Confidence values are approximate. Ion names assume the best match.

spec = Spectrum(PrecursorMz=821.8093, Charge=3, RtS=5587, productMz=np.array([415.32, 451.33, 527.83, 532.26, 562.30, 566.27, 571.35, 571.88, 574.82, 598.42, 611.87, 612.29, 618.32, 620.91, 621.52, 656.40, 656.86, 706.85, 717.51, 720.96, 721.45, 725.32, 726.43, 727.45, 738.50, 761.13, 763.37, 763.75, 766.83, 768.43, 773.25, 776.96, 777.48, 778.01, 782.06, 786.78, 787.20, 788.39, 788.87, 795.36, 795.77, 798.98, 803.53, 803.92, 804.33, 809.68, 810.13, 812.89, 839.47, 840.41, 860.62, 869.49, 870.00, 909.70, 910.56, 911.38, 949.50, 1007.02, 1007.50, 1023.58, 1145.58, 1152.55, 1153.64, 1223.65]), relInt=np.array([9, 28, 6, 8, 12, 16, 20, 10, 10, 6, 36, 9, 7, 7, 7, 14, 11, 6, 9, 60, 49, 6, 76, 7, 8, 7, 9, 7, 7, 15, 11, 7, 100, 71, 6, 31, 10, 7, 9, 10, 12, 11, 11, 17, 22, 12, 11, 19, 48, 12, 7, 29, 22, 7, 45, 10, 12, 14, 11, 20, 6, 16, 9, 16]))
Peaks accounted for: 451.33 -> y1; 527.83 -> b7²⁺; 562.30 -> b8-H2O²⁺; 566.27 -> y2; 571.35 -> b8²⁺; 612.29 -> y8²⁺; 618.32 -> b3; 620.91 -> b9²⁺; 656.40 -> b10²⁺; 717.51 -> b4; 720.96 -> b11²⁺; 726.43 -> y3; 727.45 -> y3 M+1; 768.43 -> b12-H2O²⁺; 777.48 -> b12²⁺; 812.89 -> b13²⁺; 839.47 -> y4; 840.41 -> y4 M+1; 860.62 -> b14-H2O²⁺; 869.49 -> b14²⁺; 910.56 -> y5; 911.38 -> y5 M+1; 949.50 -> b15²⁺; 1007.02 -> b16²⁺; 1023.58 -> y6; 1152.55 -> y7; 1153.64 -> y7 M+1; 1223.65 -> y8
Match: (+304.21)-TVLVVTHSVAELAIC(+57.02)DK(+304.21)
Confidence: favoured
Close rivals: (+304.21)-TVLVVTHSVAELALC(+57.02)DK(+304.21) (outside chance)
Leucine and isoleucine cannot be told apart here.
Neutral mass: 2462.406 Da

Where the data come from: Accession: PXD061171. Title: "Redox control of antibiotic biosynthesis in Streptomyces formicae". The biological source of the sample is Streptomyces formicae. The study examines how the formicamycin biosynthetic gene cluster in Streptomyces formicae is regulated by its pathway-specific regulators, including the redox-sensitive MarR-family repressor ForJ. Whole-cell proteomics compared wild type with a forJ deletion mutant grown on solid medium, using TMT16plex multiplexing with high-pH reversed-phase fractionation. Recorded for this sample: material: whole-cell biomass; medium: SFM agar; time: 5 days growth. Protease used: trypsin. Acquisition: CID on Orbitrap Eclipse. Fragments were measured at unit resolution, so match them within 0.5 m/z.